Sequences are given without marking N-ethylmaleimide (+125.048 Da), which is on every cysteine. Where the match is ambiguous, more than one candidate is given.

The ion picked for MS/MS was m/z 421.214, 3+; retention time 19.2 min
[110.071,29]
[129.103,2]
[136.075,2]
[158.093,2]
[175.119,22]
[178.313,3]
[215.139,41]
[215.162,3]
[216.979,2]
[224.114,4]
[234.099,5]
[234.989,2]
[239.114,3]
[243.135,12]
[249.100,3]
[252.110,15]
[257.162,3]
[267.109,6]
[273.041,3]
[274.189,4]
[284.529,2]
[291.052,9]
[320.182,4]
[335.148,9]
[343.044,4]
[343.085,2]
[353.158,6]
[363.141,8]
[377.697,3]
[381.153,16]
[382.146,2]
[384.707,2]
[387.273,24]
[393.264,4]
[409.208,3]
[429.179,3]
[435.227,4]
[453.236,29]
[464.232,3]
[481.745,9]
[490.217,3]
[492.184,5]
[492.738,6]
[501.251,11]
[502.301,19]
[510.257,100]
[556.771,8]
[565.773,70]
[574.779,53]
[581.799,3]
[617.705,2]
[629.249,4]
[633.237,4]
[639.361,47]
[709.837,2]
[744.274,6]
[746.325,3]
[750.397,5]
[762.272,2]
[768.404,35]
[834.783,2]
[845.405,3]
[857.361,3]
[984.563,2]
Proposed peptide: LEGGHEHDLVR
Assignment confidence: 99%
Modifications: none; Chemical formula: C53H84N18O18; Matched intensity: 80%
Interpreted peaks:
| m/z | ion |
|---|---|
| 175.119 | y1 |
| 274.189 | y2 |
| 387.273 | y3 |
| 502.301 | y4 |
| 639.361 | y5 |
| 320.182 | y5^2+ |
| 768.404 | y6 |
| 384.707 | y6^2+ |
| 453.236 | y7^2+ |
| 481.745 | y8^2+ |
| 510.257 | y9^2+ |
| 574.779 | y10^2+ |
| 243.135 | b2 |
| 158.093 | y1-17 |
| 257.162 | y2-17 |
| 750.397 | y6-18 |
| 501.251 | y9-18^2+ |
| 565.773 | y10-18^2+ |
| 857.361 | b8-18 |
| 429.179 | b8-18^2+ |
| 215.139 | a2 |
| 239.114 | internal HE-28 |
| 249.100 | internal HE-18 |
| 252.110 | internal GGH |
| 267.109 | internal HE |
| 381.153 | internal EGGH |
| 110.071 | imm. H |

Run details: Organisms in this study: Yarrowia lipolytica and Rhodotorula toruloides. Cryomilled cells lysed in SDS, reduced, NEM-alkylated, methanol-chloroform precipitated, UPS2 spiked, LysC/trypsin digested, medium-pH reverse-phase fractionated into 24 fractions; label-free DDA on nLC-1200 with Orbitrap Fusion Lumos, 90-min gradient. Experimental condition: strain: IFO0880; material: cells; method: label-free data-dependent acquisition, Orbitrap Fusion Lumos. Enzyme: trypsin. Fragmentation was done with HCD.